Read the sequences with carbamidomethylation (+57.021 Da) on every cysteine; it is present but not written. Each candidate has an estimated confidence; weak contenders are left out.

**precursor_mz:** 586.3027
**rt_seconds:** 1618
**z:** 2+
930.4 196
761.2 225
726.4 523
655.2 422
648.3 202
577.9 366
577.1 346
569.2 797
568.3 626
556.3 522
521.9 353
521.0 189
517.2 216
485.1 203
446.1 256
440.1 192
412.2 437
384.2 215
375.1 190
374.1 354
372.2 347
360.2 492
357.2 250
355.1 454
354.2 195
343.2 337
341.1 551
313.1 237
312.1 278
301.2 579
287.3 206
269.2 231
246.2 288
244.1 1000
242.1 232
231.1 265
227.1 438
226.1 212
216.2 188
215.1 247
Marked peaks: 244.1 y2; 726.4 y7; 556.3 y5; 655.2 y6; 372.2 y3; 577.1 parent-H2O 2+; 231.1 b2; 446.1 b5; 357.2 b4-H2O; 517.2 b6; 226.1 y2-H2O; 485.1 y4; 354.2 y3-H2O; 375.1 b4
Match: DDSGAAVALQPK
Reliability: 99%
Could also be: none close
Mods: none
Chemical formula: C49H82N14O19
Theoretical neutral mass: 1170.5881 Da
Mass error: +2.4 ppm
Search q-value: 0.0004
Protein match: Penicillin-binding protein 3 (pbpC, P42971)
Taxon: Bacillus subtilis
Observed mass: 1170.591 Da
Stretches of unproven order: S3-G4, P11-K12

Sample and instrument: Material from Bacillus subtilis subsp. subtilis NCIB 3610 = ATCC 6051 = DSM 10 was analysed. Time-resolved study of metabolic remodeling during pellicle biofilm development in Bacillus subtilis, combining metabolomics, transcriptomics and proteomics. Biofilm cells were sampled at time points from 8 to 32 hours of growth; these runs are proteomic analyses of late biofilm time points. Recorded for this sample: strain: NCIB 3610; material: pellicle biofilm cells; time: 32 h. Protease for the digest: trypsin. Fragmented using HCD. Fragments were measured at unit resolution, so match them within 0.5 m/z.